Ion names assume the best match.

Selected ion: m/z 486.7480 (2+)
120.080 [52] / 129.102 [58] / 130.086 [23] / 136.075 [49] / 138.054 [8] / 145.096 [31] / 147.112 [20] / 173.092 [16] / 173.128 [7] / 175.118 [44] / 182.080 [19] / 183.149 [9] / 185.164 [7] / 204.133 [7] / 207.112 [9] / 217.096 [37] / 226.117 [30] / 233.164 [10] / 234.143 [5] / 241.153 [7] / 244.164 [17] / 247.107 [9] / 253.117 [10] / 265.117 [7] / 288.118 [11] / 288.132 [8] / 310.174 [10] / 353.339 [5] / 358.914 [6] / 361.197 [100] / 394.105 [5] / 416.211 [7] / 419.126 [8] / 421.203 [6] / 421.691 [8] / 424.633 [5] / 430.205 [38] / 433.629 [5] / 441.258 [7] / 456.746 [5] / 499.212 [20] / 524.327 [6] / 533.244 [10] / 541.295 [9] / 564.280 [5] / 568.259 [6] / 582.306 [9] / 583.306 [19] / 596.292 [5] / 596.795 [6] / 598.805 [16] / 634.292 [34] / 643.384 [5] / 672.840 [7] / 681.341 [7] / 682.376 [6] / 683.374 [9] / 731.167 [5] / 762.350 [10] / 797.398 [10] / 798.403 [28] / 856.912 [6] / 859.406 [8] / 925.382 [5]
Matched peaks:
  175.12 y1
  361.20 y2
  533.24 y4
  634.29 y5
  762.35 y6
  859.41 y7
  430.21 y7²⁺
  421.20 y7-H2O²⁺
  421.69 y7-NH3²⁺
  183.15 a2
  499.21 PQTGD internal
Peptide candidates:
1) IPQTGDWR [0.99]
PTMs: none | Explained intensity: 29% | Bonds covered: 6 of 7 | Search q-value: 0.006 | Protein: Putative lipase ATG15 (ATG15, P25641) | Position in protein: 194-201

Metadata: Sample origin: Saccharomyces cerevisiae. Recorded for this sample: strain: BY4742 derivative; material: purified oligosaccharyltransferase complex; genotype: OST3 complex only (ost6 deletion, OST3 overexpression, OST4-1D4 tag); extract: tryptic peptides, EndoH deglycosylated. Digestion: trypsin. The peptide ions were fragmented by HCD; the mass spectrometer was Q Exactive.